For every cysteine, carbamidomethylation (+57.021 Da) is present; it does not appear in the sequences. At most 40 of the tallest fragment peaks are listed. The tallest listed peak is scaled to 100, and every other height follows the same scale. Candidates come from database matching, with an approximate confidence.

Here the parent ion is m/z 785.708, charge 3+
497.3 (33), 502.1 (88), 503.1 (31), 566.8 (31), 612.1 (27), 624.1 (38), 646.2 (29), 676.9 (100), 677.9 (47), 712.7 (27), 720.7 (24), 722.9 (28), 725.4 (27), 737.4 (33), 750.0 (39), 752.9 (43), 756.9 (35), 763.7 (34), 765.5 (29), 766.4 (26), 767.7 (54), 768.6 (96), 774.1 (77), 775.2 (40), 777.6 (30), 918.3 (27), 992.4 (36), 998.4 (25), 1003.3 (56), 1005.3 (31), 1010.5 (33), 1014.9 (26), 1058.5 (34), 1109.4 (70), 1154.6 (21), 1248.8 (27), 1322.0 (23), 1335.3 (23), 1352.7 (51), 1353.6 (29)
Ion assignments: 646.2 is y5 | 1003.3 is y8 | 566.8 is y9²⁺ | 624.1 is y10²⁺ | 1014.9 is y17²⁺ | 1010.5 is b9 | 1109.4 is b10 | 612.1 is b11²⁺ | 1352.7 is b12 | 676.9 is b12²⁺ | 725.4 is b13²⁺ | 992.4 is b9-H2O | 1353.6 is b12 M+1
Possible peptides:
1) TPEPQEQLSVNEPM[Oxidation]IQDQQK, probability 0.90
Mods: oxidation on M14 | Monoisotopic mass: 2354.1060 Da | Explained intensity: 35% | Bond coverage: 7 of 19 | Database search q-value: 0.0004 | Protein match: Uncharacterized protein (KP509_34G055000, A0A8T2QK62) | Residues the ladder does not order: T1-E3, P4-S9, M14-I15, Q16-K20

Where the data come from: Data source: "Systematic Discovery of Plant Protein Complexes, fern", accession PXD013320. The sample was prepared from Ceratopteris richardii. Experimental condition: run type: fraction series; material: frond extract; extract: native extract, size exclusion chromatography. Proteins were subjected to digestion with trypsin. The spectra were recorded on Orbitrap Fusion. Fragment masses are of low resolution, good to about 0.5 m/z.